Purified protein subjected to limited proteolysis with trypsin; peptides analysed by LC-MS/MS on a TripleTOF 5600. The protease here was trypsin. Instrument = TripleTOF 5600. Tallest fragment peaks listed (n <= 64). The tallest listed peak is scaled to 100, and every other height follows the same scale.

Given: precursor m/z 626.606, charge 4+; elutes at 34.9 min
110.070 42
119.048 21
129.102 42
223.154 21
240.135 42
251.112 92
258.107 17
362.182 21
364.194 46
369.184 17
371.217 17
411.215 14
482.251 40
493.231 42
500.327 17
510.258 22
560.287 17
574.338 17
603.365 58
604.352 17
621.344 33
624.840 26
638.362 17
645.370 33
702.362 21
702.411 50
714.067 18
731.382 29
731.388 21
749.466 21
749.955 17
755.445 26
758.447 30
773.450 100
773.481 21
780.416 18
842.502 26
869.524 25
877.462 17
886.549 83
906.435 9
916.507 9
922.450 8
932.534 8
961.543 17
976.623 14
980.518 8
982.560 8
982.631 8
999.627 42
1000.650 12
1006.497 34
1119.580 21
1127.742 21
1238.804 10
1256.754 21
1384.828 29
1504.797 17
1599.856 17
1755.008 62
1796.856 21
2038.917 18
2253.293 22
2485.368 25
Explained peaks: 110.070 [immonium H] | 129.102 [y1-H2O] | 251.112 [b2] | 258.107 [internal-QE] | 364.194 [b3] | 493.231 [b4] | 500.327 [y9++] | 560.287 [b10++] | 603.365 [y5] | 621.344 [b5] | 714.067 [y19+++] | 731.382 [b6-H2O] | 749.466 [y13++] | 755.445 [y7-H2O] | 773.450 [y7] | 842.502 [y15++] | 869.524 [y8-NH3] | 877.462 [b8] | 886.549 [y8] | 999.627 [y9] | 1006.497 [b9] | 1119.580 [b10] | 1127.742 [y10] | 1256.754 [y11] | 1384.828 [y12] | 1504.797 [b13] | 1599.856 [b14-H2O] | 1755.008 [y16] | 2253.293 [y20]
Candidate peptides: {"[Acetyl]-AHIEKQAGELQEKLIAVNRVSK": "confident"}
Calculated monoisotopic mass: 2502.3918 Da
Share of listed intensity explained: 60%
Source protein: Small ribosomal subunit protein uS5 (rpsE, P0A7W3)
Position in protein: 2-23
Species: Escherichia coli
Order not fixed by the main ion series: A1-H2, A16-V17, N18-K22